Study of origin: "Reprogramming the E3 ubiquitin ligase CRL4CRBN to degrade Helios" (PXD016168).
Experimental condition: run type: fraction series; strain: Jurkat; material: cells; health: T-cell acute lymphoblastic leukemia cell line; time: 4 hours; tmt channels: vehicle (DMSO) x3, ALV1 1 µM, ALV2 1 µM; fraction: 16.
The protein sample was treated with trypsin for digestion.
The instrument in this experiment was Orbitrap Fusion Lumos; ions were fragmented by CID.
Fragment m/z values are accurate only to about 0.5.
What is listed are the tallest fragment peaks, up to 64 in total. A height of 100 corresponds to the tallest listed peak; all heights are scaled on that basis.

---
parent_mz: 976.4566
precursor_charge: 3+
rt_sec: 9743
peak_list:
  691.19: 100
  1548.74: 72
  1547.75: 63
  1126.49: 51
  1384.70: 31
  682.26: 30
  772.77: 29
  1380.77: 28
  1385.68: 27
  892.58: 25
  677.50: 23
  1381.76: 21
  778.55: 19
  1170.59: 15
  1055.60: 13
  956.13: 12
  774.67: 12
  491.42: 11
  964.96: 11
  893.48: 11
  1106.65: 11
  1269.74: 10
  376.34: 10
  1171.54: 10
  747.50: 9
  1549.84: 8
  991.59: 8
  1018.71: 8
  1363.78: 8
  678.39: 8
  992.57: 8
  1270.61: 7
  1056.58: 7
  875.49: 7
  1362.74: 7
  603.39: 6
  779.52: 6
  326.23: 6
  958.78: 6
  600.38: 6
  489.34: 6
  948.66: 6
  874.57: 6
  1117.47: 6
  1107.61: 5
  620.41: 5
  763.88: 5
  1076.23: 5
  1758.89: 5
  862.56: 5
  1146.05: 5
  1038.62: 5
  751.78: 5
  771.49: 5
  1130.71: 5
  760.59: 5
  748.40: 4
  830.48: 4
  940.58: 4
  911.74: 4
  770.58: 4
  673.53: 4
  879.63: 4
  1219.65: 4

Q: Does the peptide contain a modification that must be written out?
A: Yes. What should be reported: a TMT 6/10/11-plex tag on the N-terminus and a TMT 6/10/11-plex tag on K20.

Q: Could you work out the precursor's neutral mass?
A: The expression (m/z − 1.00728) × 3 evaluates to 2926.348 Da.

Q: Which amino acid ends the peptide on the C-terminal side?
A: The residue is lysine (K).

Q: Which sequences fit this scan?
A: [TMT6plex]-QELFDEDYDYPLDYNTGEDK[TMT6plex]
Probability: 0.99
Competing matches: n/a

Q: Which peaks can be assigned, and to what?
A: 376.34 [y1]; 491.42 [y2]; 620.41 [y3]; 677.50 [y4]; 778.55 [y5]; 892.58 [y6]; 1055.60 [y7]; 1170.59 [y8]; 1380.77 [y10]; 691.19 [y10²⁺]; 772.77 [y11²⁺]; 911.74 [y13²⁺]; 600.38 [b3]; 747.50 [b4]; 862.56 [b5]; 991.59 [b6]; 1106.65 [b7]; 1269.74 [b8]; 1384.70 [b9]; 1547.75 [b10]; 774.67 [b10²⁺]; 879.63 [b12²⁺]; 1018.71 [b14²⁺]; 1126.49 [b16²⁺]; 603.39 [y3-NH3]; 874.57 [y6-H2O]; 875.49 [y6-NH3]; 1038.62 [y7-NH3]; 1362.74 [y10-H2O]; 1363.78 [y10-NH3]; 682.26 [y10-H2O²⁺ or y10-NH3²⁺]; 678.39 [y4 iso1]; 748.40 [b4 iso1]; 779.52 [y5 iso1]; 893.48 [y6 iso1]; 1056.58 [y7 iso1]; 1107.61 [b7 iso1]; 1171.54 [y8 iso1]; 1270.61 [b8 iso1]; 1381.76 [y10 iso1]; 1385.68 [b9 iso1]; 1548.74 [b10 iso1]

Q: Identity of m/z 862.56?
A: Ion b5 is the peak at m/z 862.56: the first 5 residues (QELFD), charge 1+.

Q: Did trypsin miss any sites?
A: Missed sites: 0.

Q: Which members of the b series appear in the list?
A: b3, b4, b5, b6, b7, b8, b9, b10, b12, b14 and b16.